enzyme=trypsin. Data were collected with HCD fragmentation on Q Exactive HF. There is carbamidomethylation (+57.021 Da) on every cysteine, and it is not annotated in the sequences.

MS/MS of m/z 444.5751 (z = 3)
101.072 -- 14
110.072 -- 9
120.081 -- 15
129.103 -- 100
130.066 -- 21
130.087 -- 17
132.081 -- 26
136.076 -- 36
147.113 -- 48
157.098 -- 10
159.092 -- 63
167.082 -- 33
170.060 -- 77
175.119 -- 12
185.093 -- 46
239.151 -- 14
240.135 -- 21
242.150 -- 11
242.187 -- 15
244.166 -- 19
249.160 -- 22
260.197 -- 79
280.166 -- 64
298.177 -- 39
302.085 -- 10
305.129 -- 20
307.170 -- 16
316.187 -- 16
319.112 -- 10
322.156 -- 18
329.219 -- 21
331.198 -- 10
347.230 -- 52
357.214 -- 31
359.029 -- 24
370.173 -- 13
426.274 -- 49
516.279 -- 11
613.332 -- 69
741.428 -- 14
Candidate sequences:
1. WYLQKPGQSPK (99%)
Chemical formula: C63H94N16O16; Calculated monoisotopic mass: 1330.7034 Da; Precursor mass error: +0.1 ppm; Intensity explained: 38%; Backbone bonds with an ion: 6 of 10; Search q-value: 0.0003
Explained peaks:
m/z 101.072: Q immonium
m/z 129.103: y1-18
m/z 130.087: y1-17
m/z 136.076: Y immonium
m/z 147.113: y1
m/z 157.098: y3-18^2
m/z 159.092: W immonium
m/z 244.166: y2
m/z 307.170: y6^2
m/z 322.156: a2
m/z 331.198: y3
m/z 370.173: int. PGQS
m/z 516.279: y5
m/z 613.332: y6
m/z 741.428: y7